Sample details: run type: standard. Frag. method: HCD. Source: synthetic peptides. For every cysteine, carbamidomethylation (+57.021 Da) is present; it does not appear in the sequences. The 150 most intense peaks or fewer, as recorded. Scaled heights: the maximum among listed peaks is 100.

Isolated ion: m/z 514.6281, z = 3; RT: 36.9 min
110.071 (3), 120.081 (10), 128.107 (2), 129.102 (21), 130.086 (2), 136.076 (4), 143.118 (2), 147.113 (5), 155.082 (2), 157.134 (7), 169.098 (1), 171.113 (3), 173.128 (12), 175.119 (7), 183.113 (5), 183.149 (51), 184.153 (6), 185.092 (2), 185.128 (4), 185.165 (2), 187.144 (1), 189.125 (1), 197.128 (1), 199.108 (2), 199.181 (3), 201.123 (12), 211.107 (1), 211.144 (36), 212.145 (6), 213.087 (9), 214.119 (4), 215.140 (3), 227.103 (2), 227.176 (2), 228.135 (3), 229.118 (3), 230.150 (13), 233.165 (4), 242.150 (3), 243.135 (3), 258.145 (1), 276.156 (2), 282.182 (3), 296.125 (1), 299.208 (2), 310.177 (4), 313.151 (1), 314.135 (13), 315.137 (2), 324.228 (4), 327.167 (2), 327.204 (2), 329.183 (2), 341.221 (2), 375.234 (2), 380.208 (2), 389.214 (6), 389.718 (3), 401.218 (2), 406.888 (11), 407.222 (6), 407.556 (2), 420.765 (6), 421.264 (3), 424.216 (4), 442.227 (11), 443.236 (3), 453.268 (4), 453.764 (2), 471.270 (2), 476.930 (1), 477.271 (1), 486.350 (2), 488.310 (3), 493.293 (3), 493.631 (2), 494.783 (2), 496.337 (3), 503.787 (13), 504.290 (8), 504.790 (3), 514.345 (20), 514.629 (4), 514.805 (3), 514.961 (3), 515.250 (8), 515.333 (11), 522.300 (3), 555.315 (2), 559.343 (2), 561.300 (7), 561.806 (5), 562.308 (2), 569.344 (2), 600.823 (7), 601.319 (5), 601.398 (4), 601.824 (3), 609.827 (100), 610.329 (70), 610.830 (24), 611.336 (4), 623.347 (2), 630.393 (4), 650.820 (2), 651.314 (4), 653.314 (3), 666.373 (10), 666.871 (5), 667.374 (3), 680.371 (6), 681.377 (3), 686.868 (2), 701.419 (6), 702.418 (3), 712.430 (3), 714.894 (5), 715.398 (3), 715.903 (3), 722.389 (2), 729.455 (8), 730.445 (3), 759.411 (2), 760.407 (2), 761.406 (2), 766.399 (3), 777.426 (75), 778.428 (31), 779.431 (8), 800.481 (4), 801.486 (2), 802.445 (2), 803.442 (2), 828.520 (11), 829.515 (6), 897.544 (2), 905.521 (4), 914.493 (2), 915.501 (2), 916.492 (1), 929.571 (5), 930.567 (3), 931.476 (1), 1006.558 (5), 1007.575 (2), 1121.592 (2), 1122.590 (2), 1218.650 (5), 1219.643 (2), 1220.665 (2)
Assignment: IPIPDTKPGTFSLR, firm
Modified residues: none | Calculated monoisotopic mass: 1540.8613 Da | Bond coverage: 12 of 13 | Precursor neutral mass: 1540.862 Da | Stretches of unproven order: S12-L13
Assignments: 609.827 y11(2+) | 777.426 y7 | 610.329 y11(2+) isotope | 183.149 a2 | 211.144 b2 | 778.428 y7 isotope | 610.830 y11(2+) 2nd isotope | 314.135 int PDT | 503.787 y9(2+) | 230.150 int TK | 201.123 int SL | 173.128 int SL-CO | 442.227 int PDTK | 406.888 y11(3+) | 666.373 y12(2+) | 120.081 immonium F | 213.087 int PD | 504.290 y4-H2O | 779.431 y7 2nd isotope | 600.823 y11-H2O(2+) | 561.300 y10(2+) | 175.119 y1 | 407.222 y11(3+) isotope | 389.214 y7(2+) | 184.153 a2 isotope | 680.371 y6 | 666.871 y12(2+) isotope | 714.894 y13(2+) | 601.319 y11-H2O(2+) isotope | 1006.558 y9 | 183.113 int SL-H2O | 1218.650 y11 | 561.806 y10(2+) isotope | 453.268 y8(2+) | 905.521 y8 | 514.629 precursor(3+) | 611.336 y11(2+) 3rd isotope | 324.228 b3 | 667.374 y12(2+) 2nd isotope | 715.398 y13(2+) isotope | 715.903 y13(2+) 2nd isotope | 681.377 y6 isotope | 601.824 y11-H2O(2+) 2nd isotope | 514.961 precursor(3+) isotope | 522.300 y4 | 389.718 y7(2+) isotope | 407.556 y11(3+) 2nd isotope | 315.137 int PDT isotope | 185.092 int PD-CO | 1121.592 y10 | 155.082 int PG | 1219.643 y11 isotope | 380.208 y7-H2O(2+) | 375.234 y3 | 759.411 y7-H2O | 1122.590 y10 isotope | 494.783 y9-H2O(2+) | 327.204 int TKP | 623.347 y5 | 562.308 y10(2+) 2nd isotope | 476.930 y13(3+) | 296.125 int PDT-H2O